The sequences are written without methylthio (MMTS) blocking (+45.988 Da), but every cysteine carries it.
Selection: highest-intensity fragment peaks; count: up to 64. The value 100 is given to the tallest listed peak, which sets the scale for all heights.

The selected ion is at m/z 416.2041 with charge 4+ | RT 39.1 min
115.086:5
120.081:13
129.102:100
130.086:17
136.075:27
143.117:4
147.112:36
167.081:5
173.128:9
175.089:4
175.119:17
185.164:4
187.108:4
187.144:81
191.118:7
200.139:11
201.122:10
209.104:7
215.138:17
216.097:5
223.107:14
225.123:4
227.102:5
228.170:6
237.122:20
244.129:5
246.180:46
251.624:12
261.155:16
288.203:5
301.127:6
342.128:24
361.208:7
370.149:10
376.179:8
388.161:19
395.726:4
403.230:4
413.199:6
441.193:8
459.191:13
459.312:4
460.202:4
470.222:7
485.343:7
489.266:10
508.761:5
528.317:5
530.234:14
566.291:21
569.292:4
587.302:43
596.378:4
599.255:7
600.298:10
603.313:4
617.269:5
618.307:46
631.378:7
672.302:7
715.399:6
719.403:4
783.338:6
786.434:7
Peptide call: SYHAASQMAKPEDVK (prob. 99%)
Cleavages seen: 9 of 14
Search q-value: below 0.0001
Source protein: T-complex protein 1 subunit alpha (TCP1, P12612)
Protein positions: 479-493
Organism: Saccharomyces cerevisiae
Neutral mass: 1660.787 Da
Labelled peaks:
147.112 y(1)
246.180 y(2)
361.208 y(3)
587.302 y(5)
715.399 y(6)
786.434 y(7)
388.161 b(3)
530.234 b(5)
617.269 b(6)
129.102 y(1)-H2O
130.086 y(1)-NH3
228.170 y(2)-H2O
569.292 y(5)-H2O
370.149 b(3)-H2O
599.255 b(6)-H2O
223.107 a(2)
342.128 internal PED
470.222 internal KPED
136.075 immonium Y

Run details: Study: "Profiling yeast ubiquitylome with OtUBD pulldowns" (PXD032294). The sample was taken from Saccharomyces cerevisiae. Sample conditions: material: whole cell lysate, affinity pulldown eluate; medium: YPD; time: mid-exponential phase. Digestion: trypsin. MS/MS acquired on Q Exactive.